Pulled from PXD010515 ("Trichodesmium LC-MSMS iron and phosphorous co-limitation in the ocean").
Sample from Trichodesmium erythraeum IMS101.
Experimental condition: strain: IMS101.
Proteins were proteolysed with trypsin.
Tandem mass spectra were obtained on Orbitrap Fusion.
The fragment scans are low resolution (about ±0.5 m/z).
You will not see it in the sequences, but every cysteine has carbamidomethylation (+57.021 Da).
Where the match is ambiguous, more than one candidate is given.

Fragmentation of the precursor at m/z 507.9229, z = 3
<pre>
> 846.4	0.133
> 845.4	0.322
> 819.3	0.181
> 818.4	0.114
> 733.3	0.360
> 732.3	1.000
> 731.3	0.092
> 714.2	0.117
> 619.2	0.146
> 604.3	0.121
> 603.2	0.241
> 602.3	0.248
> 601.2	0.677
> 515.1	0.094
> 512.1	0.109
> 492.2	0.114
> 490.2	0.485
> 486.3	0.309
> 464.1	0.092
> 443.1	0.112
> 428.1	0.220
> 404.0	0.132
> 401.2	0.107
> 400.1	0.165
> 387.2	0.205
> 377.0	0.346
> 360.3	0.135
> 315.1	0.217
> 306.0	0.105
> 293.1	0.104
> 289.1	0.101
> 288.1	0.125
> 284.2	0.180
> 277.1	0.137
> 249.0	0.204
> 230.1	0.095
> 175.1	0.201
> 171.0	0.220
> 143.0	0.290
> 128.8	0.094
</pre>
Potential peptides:
#1 FEPCGISQLLAMR | 0.99
Formula: C66H108N18O19S2
Theoretical neutral mass: 1520.7480 Da
Bonds covered: 7 of 12
From protein: Glycogen synthase (glgA, Q113E3)
Protein positions: 357-369
Organism: Trichodesmium erythraeum
Observed mass: 1520.747 Da
Order taken from the database: F1-E2, P3-I6, Q8-L9
Ion assignments:
175.1 y1
249.0 a2
277.1 b2
288.1 y2-18
306.0 y2
377.0 y3
387.2 b7-18^2
490.2 y4
731.3 y6
818.4 y7